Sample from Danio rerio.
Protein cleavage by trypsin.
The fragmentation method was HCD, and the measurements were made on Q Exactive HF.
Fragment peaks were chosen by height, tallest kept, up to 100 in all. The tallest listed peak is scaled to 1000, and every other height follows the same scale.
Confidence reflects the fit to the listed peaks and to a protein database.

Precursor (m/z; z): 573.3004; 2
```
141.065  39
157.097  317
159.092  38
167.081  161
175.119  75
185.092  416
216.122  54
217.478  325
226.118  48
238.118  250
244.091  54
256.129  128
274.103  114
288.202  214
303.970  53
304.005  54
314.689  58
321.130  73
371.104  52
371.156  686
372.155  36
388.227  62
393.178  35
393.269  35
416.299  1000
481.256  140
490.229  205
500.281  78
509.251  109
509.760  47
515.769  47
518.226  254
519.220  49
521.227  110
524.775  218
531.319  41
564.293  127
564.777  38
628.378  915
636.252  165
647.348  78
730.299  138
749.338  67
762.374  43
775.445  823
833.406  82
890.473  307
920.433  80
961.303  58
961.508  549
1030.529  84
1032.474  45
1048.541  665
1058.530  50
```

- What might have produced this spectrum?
  #1 PSADFPDLRK (0.99)

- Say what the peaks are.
  m/z 416.299: y3
m/z 531.319: y4
m/z 628.378: y5
m/z 314.689: y5^2+
m/z 775.445: y6
m/z 388.227: y6^2+
m/z 890.473: y7
m/z 961.508: y8
m/z 481.256: y8^2+
m/z 1048.541: y9
m/z 524.775: y9^2+
m/z 185.092: b2
m/z 256.129: b3
m/z 371.156: b4
m/z 518.226: b5
m/z 730.299: b7
m/z 1030.529: y9-H2O
m/z 515.769: y9-H2O^2+
m/z 167.081: b2-H2O
m/z 238.118: b3-H2O
m/z 157.097: a2
m/z 490.229: a5
m/z 564.293: parent-H2O^2+
m/z 274.103: internal-SAD

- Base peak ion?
  The annotation at m/z 416.299 is y3, which stands for the last 3 residues (LRK), charge 1+.